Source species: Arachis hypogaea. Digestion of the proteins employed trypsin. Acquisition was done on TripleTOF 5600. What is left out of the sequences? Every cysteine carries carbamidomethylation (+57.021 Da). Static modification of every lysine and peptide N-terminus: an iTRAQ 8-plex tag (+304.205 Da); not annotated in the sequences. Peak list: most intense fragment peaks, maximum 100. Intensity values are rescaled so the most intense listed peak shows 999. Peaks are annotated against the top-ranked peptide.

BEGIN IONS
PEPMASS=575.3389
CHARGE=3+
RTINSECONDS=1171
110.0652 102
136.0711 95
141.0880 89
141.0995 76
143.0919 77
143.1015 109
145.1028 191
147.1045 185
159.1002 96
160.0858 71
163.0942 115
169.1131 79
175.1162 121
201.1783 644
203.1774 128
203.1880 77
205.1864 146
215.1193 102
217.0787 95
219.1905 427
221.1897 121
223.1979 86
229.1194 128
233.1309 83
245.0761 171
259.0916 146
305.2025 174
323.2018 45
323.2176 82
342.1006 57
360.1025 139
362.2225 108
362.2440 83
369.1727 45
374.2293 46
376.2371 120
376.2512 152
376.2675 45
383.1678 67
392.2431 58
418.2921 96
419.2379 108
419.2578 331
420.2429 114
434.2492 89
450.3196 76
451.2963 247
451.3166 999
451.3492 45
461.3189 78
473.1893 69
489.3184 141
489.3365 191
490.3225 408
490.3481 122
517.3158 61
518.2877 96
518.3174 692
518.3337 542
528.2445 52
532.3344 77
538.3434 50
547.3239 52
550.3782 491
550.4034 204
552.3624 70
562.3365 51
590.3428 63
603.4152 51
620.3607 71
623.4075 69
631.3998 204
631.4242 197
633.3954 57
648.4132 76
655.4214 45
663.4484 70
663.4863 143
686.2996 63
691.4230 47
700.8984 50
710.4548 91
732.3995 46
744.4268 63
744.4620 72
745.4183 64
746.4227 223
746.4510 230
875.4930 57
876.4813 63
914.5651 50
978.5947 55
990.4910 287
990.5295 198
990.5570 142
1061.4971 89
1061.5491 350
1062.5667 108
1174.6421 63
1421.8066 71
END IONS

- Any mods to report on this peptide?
  No reportable modification.

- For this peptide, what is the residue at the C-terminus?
  Lysine (K).

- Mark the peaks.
  451.3166  y1 +K
550.3782  y2 +V
978.5947  y6
419.2578  b2 +GG
518.3174  b3 +V
631.3998  b4 +I
746.4227  b5 +D
875.4930  b6 +E
990.4910  b7 +D
1061.5491  b8 +A
1174.6421  b9 +L
490.3225  a3
603.4152  a4
360.1025  DED internal
473.1893  IDED internal

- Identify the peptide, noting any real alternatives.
  GGVIDEDALVK (confidence 99%)

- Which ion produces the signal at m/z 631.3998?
  Peak at m/z 631.3998, assigned b4: the first 4 residues (GGVI), charge 1+.

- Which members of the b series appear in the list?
  b2, b3, b4, b5, b6, b7, b8 and b9.

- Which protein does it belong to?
  D-3-phosphoglycerate dehydrogenase (Ahy_B04g068939, A0A444ZB77), residues 318 to 328 (not unique: other genes encoding it, 2).

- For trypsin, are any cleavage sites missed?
  Missed sites: 0.